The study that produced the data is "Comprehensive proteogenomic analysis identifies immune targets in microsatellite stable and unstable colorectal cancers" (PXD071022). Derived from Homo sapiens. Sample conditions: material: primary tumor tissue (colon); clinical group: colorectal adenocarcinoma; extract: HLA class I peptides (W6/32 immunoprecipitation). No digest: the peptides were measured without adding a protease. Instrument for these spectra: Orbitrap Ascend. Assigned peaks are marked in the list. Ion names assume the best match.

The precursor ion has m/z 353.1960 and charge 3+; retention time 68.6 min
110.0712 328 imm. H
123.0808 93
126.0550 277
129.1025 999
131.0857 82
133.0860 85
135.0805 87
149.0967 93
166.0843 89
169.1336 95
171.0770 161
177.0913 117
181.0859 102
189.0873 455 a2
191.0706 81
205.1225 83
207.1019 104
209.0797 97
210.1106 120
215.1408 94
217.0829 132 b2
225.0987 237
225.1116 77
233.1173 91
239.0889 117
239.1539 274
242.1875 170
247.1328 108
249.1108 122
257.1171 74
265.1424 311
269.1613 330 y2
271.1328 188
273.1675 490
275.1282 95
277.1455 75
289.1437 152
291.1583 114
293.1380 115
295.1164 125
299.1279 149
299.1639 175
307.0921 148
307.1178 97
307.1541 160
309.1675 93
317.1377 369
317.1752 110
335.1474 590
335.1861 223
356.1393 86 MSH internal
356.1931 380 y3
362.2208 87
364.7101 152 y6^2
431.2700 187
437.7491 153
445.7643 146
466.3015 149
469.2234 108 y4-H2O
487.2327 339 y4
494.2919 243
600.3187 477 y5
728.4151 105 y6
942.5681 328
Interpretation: SELKIMSHL
Certainty: 99%
Molecular formula: C46H80N12O14S; Theoretical neutral mass: 1056.5638 Da; Precursor error: +2.3 ppm; Intensity explained: 24%; Cleavages seen: 6 of 8; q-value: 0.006; Neutral mass: 1056.566 Da; Order not fixed by the main ion series: S1-E2, H8-L9